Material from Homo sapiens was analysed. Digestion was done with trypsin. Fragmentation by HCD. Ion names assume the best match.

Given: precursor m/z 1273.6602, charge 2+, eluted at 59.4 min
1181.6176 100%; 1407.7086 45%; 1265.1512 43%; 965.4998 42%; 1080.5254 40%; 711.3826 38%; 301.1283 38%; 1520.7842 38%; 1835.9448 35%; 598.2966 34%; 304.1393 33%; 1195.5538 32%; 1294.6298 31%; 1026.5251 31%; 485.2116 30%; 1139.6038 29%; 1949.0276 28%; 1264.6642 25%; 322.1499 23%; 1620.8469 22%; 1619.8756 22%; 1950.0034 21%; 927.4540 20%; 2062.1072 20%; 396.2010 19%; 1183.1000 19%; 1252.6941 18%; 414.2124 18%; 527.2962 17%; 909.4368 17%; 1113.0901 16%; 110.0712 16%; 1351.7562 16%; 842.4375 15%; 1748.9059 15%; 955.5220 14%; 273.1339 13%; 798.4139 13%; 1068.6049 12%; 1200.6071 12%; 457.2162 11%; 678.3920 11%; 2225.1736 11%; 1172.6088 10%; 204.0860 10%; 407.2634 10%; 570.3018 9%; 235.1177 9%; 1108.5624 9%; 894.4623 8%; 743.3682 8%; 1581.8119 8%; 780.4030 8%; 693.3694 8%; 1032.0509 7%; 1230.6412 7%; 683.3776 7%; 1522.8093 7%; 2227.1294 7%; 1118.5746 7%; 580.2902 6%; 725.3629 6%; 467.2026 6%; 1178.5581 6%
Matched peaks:
110.0712 H immonium
235.1177 internal PH
273.1339 internal HY-CO
301.1283 internal HY
304.1393 b3-H2O
322.1499 b3
407.2634 y3
414.2124 internal HYL
457.2162 a4
467.2026 b4-H2O
485.2116 b4
527.2962 internal HYLL
570.3018 a5
580.2902 b5-H2O
598.2966 b5
678.3920 y5
693.3694 b6-H2O
711.3826 b6
780.4030 b7-H2O
798.4139 b7
894.4623 y7
909.4368 b8-H2O
927.4540 b8
965.4998 y8
1026.5251 b9
1080.5254 y9
1113.0901 y19^2
1139.6038 b10
1172.6088 y20-H2O^2
1181.6176 y20^2
1195.5538 y10
1200.6071 b21^2
1252.6941 b11
1264.6642 parent-H2O^2
1265.1512 parent-NH3^2
1294.6298 y11
1351.7562 b12
1407.7086 y12
1520.7842 y13
1581.8119 b14
1619.8756 y14
1748.9059 y15
1835.9448 y16
1949.0276 y17
2062.1072 y18
2225.1736 y19
Suggested sequence: SPHYLLSEVILVDDASERDFLK (prob. 0.99)
Modified residues: none
Formula: C115H180N28O37
Theoretical neutral mass: 2545.3064 Da
Error: -0.2 ppm
Intensity explained: 84%
Neutral mass: 2545.306 Da